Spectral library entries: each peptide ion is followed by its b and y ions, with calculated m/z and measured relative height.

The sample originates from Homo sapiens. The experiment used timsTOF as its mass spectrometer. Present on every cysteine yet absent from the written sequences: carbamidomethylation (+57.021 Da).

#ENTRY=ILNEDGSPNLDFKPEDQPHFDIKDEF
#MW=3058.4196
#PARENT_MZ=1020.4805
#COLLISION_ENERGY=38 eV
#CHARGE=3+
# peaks
808.865 / 1000 <y13²⁺>;
470.261 / 896 <b4>;
729.341 / 767 <b7>;
642.309 / 733 <b6>;
1166.050 / 733 <y19²⁺>;
1238.077 / 724 <y21²⁺>;
946.447 / 612 <y15²⁺>;
585.288 / 604 <b5>;
892.921 / 595 <b16²⁺>;
651.335 / 543 <y5>;
1295.590 / 535 <y22²⁺>;
1050.489 / 448 <y8>;
1168.548 / 431 <b11>;
913.430 / 388 <y7>;
1275.600 / 328 <y10>;
538.251 / 310 <y4>

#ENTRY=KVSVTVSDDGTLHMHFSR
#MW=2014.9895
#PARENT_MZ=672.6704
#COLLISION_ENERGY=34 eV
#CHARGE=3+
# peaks
546.278 / 1000 <y4>;
658.296 / 977 <y11²⁺>;
315.203 / 946 <b3>;
801.870 / 892 <y14²⁺>;
543.269 / 876 <y9²⁺>;
677.319 / 860 <y5>;
927.462 / 814 <y7>;
701.812 / 752 <y12²⁺>;
944.455 / 706 <y17²⁺>;
407.693 / 682 <y6²⁺>;
894.920 / 667 <y16²⁺>;
701.419 / 651 <b7>;
600.783 / 644 <y10²⁺>;
409.219 / 636 <y3>;
228.171 / 612 <b2>;
262.151 / 504 <y2>;
515.319 / 434 <b5>;
751.346 / 426 <y13²⁺>;
851.404 / 403 <y15²⁺>;
814.378 / 395 <y6>;
670.346 / 372 <b13²⁺>;
1028.509 / 372 <y8>;
614.387 / 357 <b6>;
1089.542 / 349 <b11>;
988.495 / 318 <b10>;
816.446 / 302 <b8>;
1315.585 / 302 <y11>;
1200.558 / 295 <y10>;
414.271 / 147 <b4>;
1085.531 / 78 <y9>

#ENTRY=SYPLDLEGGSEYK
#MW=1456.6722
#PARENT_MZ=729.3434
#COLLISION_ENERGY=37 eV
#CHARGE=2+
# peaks
769.336 / 1000 <y7>;
689.350 / 733 <b6>;
439.219 / 600 <y3>;
1207.584 / 492 <y11>;
882.420 / 477 <y8>;
251.103 / 461 <b2>;
310.176 / 390 <y2>;
526.251 / 369 <y4>;
461.239 / 354 <b4>;
583.272 / 354 <y5>;
997.447 / 338 <y9>;
640.294 / 297 <y6>;
818.393 / 246 <b7>;
1110.531 / 56 <y10>

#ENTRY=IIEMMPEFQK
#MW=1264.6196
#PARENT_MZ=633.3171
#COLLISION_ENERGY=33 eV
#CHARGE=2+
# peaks
648.335 / 1000 <y5>;
1039.459 / 571 <y8>;
356.218 / 527 <b3>;
551.282 / 400 <y4>;
227.175 / 346 <b2>;
910.416 / 317 <y7>;
422.240 / 263 <y3>;
487.258 / 263 <b4>;
779.376 / 254 <y6>;
1152.543 / 127 <y9>

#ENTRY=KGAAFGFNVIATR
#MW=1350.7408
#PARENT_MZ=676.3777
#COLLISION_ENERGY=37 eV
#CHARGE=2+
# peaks
877.489 / 1000 <y8>;
559.356 / 840 <y5>;
475.266 / 670 <b5>;
460.288 / 617 <y4>;
673.399 / 606 <y6>;
1223.653 / 596 <y12>;
1166.632 / 542 <y11>;
892.468 / 511 <b9>;
1095.595 / 458 <y10>;
820.468 / 351 <y7>;
1024.557 / 351 <y9>;
793.399 / 128 <b8>

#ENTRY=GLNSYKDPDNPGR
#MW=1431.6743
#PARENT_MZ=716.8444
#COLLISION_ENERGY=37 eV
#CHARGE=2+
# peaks
990.453 / 1000 <b9>;
1061.501 / 788 <y9>;
329.193 / 770 <y3>;
655.316 / 743 <y6>;
770.343 / 690 <y7>;
443.236 / 575 <y4>;
778.373 / 549 <b7>;
898.438 / 434 <y8>;
535.251 / 265 <b5>;
1104.496 / 221 <b10>

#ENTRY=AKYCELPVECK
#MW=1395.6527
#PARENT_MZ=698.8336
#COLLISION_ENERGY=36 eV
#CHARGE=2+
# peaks
862.413 / 1000 <b7>;
632.307 / 949 <y5>;
1034.464 / 949 <y8>;
307.143 / 923 <y2>;
745.391 / 718 <y6>;
535.254 / 705 <y4>;
1197.528 / 615 <y9>;
1090.524 / 603 <b9>;
765.360 / 487 <b6>;
874.434 / 308 <y7>;
436.186 / 128 <y3>